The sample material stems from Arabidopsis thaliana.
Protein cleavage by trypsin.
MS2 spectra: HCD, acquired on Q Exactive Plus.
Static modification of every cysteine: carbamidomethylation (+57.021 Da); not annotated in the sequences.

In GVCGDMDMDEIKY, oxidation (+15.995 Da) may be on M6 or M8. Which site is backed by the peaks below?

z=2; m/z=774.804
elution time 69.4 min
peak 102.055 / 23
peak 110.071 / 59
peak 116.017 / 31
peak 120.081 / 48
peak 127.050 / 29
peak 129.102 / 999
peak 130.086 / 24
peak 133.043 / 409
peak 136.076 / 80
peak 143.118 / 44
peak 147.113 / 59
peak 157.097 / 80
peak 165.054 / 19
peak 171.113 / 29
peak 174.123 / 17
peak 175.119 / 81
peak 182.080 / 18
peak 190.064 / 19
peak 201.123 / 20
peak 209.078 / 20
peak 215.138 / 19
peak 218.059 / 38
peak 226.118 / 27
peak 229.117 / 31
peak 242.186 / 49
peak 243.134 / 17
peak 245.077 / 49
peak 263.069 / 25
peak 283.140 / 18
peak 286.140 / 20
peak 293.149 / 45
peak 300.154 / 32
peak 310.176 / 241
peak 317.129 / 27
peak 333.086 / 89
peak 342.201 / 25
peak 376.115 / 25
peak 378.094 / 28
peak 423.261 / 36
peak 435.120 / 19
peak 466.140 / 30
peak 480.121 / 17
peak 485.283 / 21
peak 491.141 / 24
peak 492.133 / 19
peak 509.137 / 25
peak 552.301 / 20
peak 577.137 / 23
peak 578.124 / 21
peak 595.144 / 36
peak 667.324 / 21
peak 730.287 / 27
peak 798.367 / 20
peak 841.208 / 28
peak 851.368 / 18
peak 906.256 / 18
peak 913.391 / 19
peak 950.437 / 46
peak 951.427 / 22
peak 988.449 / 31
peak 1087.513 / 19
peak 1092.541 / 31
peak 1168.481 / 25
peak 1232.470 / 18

The modification is located at M6, i.e. GVCGDM(ox)DMDEIKY. Checked against y6 at 798.367 and y7 at 913.391: M6 fits, no fit for M8.

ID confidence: 0.99
Interpreted peaks:
102.055,Imm-E
129.102,a2
133.043,Imm-C(cam)
136.076,Imm-Y
157.097,b2
182.080,y1
190.064,internal-CG-CO
215.138,internal-EI-CO
218.059,internal-CG
242.186,internal-IK
243.134,internal-EI
245.077,internal-DE
263.069,internal-DM(ox)
293.149,y2-NH3
310.176,y2
317.129,b3
333.086,internal-CGD
376.115,internal-MDE
378.094,internal-DM(ox)D
423.261,y3
435.120,internal-GDM(ox)D
480.121,internal-CGDM(ox)
491.141,internal-DMDE
509.137,internal-DM(ox)DM
552.301,y4
667.324,y5
798.367,y6
913.391,y7
1168.481,y10-CH4SO
1232.470,y10